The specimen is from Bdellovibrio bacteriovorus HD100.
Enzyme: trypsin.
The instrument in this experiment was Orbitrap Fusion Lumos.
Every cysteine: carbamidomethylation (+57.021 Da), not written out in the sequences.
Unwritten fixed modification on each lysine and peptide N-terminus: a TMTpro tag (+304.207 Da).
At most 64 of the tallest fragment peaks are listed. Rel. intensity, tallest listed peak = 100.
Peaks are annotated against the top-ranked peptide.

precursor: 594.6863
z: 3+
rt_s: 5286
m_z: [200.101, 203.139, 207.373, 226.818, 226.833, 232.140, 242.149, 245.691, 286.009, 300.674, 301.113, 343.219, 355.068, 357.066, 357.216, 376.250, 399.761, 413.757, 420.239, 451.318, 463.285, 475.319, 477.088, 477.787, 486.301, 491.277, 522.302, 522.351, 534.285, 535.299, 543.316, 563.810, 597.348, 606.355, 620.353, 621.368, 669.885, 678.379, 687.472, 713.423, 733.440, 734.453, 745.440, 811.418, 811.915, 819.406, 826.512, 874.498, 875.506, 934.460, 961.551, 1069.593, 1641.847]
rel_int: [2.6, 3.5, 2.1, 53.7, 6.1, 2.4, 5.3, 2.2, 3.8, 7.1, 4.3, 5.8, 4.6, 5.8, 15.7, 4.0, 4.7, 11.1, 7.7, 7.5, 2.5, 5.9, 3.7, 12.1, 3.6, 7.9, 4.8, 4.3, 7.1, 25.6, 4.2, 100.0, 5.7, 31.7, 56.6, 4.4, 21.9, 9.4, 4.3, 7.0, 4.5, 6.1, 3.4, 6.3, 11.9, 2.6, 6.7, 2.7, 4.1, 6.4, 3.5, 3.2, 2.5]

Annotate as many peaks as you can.
563.810 b(8)++
620.353 b(9)++
535.299 b(7)++
669.885 b(10)++
357.216 b(4)++
477.787 b(6)++
413.757 b(5)++
300.674 b(3)++
713.423 b(4)
826.512 b(5)
242.149 y(3)-H2O
301.113 internal QDG
543.316 b(2)
203.139 y(2)
1069.593 b(7)
200.101 internal AGA

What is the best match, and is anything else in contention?
THGLIQDGLVLAGAL
Posterior probability: 99%

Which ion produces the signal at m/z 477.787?
The peak at m/z 477.787 belongs to b(6)++, i.e. the first 6 residues (THGLIQ), charge 2+.

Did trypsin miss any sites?
There are none.

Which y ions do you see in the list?
y2.

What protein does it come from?
Biopterin-dependent aromatic amino acid hydroxylase family profile domain-containing protein (Bd3537, Q6MHK4), residues 566 to 580.